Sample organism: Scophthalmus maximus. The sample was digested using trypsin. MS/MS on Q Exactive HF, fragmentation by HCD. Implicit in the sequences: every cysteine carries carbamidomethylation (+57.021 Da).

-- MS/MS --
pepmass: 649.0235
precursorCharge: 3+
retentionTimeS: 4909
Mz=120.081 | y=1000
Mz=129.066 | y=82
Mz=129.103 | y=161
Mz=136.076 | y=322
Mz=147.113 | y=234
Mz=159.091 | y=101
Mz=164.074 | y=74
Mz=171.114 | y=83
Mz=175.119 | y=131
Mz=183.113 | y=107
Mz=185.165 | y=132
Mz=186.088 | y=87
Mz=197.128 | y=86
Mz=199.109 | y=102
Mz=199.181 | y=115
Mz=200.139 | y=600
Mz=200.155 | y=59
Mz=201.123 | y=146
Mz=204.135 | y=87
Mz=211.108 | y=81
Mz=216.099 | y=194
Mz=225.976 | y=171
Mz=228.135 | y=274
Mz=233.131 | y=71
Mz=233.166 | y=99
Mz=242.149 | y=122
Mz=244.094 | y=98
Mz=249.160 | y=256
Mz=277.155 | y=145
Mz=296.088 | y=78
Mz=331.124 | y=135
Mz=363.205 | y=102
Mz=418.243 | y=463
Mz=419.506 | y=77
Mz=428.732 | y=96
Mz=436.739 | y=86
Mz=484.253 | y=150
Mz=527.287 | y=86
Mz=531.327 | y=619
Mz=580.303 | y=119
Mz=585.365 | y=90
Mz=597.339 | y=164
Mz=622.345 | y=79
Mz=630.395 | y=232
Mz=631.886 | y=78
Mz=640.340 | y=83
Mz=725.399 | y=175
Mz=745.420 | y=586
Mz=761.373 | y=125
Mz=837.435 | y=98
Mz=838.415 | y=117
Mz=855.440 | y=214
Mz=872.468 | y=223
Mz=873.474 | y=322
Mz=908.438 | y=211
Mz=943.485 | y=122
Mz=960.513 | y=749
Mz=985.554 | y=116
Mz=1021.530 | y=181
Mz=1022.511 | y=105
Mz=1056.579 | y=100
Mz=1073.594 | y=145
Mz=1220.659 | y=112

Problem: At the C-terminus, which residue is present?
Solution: That is arginine (R).

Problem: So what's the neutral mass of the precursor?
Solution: The expression (m/z − 1.00728) × 3 evaluates to 1944.049 Da.

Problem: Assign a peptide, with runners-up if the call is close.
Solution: NLGQALQFLSQDVLTAAR
Posterior probability: 0.99

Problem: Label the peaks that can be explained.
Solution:
y1 +R: 175.119
y4 +TAA: 418.243
y5 +L: 531.327
y6 +V: 630.395
y7 +D: 745.420
y8 +Q: 873.474
y9 +S: 960.513
y10 +L: 1073.594
y11 +F: 1220.659
b2 +NL: 228.135
b5 +GQA: 484.253
b6 +L: 597.339
b7 +Q: 725.399
b8 +F: 872.468
b9 +L: 985.554
y8-NH3 2+: 428.732
y9-NH3: 943.485
y10-NH3: 1056.579
b2-NH3: 211.108
b6-NH3: 580.303
b8-NH3: 855.440
a2: 200.139
LG internal: 171.114
LS-H2O internal: 183.113
GQ internal: 186.088
LS internal: 201.123
SQ internal: 216.099
LQ internal: 242.149
QD internal: 244.094
SQD internal: 331.124
imm F: 120.081

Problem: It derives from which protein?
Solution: Collagen type VI alpha 3 chain (COL6A3, A0A8D3CHV1), residues 921 to 938.

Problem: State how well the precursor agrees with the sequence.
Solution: The calculated value is m/z 649.0216, and the resulting error is +3.0 ppm.